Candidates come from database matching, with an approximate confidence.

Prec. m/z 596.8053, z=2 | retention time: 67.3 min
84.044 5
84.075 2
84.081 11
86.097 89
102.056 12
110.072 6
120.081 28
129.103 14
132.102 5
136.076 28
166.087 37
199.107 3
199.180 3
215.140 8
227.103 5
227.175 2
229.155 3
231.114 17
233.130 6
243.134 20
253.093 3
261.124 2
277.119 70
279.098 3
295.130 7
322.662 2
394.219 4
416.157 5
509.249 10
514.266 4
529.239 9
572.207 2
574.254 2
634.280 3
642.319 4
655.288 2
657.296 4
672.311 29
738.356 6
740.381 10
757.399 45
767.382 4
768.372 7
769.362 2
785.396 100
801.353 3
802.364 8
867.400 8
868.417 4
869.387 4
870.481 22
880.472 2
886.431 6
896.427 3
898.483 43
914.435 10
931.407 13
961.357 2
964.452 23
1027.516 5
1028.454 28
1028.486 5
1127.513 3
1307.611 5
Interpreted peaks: 785.396 b6; 86.097 imm. L/I; 277.119 y2-H2O; 757.399 a6; 898.483 b7; 166.087 y1; 672.311 b5; 136.076 imm. Y; 120.081 imm. F; 870.481 a7; 243.134 internal IE; 102.056 imm. E; 84.081 imm. K-NH3; 509.249 b4; 529.239 internal HDYI; 215.140 internal IE-CO; 768.372 b6-NH3; 295.130 y2; 110.072 imm. H; 416.157 internal HDY; 1027.516 b8; 84.044 imm. E-H2O; 394.219 b3; 767.382 b6-H2O; 514.266 b8^2; 199.180 internal II-CO; 279.098 internal DY; 253.093 internal HD; 227.175 internal II; 655.288 b5-NH3; 880.472 b7-H2O
Best candidate: KQHDYIIEF [99%]
PTMs: none
Error: +3.0 ppm
Matched intensity: 74%
Residues the ladder does not order: K1-H3

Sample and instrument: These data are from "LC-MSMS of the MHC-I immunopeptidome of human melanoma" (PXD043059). The origin of the sample is Homo sapiens. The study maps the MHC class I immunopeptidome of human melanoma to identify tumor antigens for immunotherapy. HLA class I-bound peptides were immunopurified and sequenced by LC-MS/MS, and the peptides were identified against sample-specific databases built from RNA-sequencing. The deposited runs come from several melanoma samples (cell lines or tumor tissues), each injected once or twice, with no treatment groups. Experimental condition: extract: MHC class I immunoprecipitated peptides. The workflow contained no protease digestion step. The instrument used was orbitrap.